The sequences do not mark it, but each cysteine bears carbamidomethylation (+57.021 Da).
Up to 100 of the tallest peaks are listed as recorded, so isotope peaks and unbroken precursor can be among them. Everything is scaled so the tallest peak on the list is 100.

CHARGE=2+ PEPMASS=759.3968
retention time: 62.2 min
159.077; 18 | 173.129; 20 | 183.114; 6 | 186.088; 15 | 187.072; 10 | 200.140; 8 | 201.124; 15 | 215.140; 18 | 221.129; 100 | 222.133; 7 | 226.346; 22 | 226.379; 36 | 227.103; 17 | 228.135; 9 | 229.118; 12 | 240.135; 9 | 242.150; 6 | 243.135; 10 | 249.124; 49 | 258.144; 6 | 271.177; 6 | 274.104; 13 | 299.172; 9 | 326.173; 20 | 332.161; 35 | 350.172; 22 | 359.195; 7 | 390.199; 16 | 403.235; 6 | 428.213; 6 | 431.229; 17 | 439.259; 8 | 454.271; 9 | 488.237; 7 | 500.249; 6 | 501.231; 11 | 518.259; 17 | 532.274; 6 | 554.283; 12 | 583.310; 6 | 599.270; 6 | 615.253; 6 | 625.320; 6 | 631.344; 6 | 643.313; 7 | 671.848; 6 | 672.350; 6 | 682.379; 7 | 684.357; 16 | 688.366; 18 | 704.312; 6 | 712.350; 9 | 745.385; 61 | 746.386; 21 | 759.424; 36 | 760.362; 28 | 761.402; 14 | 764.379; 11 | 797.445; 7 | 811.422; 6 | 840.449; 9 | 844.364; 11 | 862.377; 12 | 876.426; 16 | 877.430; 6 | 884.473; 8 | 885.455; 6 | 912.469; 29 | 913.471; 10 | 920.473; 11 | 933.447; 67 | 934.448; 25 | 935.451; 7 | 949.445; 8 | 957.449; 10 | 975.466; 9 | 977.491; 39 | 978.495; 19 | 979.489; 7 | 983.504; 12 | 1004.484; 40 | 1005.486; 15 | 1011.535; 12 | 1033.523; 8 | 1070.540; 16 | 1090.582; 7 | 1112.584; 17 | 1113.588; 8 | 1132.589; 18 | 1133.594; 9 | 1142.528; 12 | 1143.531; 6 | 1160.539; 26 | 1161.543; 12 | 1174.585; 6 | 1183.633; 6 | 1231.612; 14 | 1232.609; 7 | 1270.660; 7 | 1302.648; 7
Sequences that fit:
1. ELANLGGVCAAALMK (prob. 90%)
Modifications: only the fixed ones; Theoretical neutral mass: 1516.7742 Da; Error: +3.2 ppm; Matched intensity: 8%; Bond coverage: 5 of 14; Source protein: E3 ubiquitin-protein ligase MYCBP2 (MYCBP2, O75592); Protein's organism: Homo sapiens; Measured neutral mass: 1516.779 Da; Stretches of unproven order: E1-L2, A3-N4, G7-V8, C9-K15
Peak assignments: a2 = 215.140, b2 = 243.135, b4 = 428.213, y7 = 764.379, y9 = 920.473, y10 = 977.491, y10 M+1 = 978.495, y11 = 1090.582

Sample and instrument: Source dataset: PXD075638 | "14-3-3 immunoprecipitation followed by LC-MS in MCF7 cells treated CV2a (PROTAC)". Species: Homo sapiens. Sample conditions: strain: MCF7; material: cells; extract: pan-14-3-3 immunoprecipitation. Digested with trypsin. The peptide ions were fragmented by HCD; the mass spectrometer was Orbitrap Exploris 480.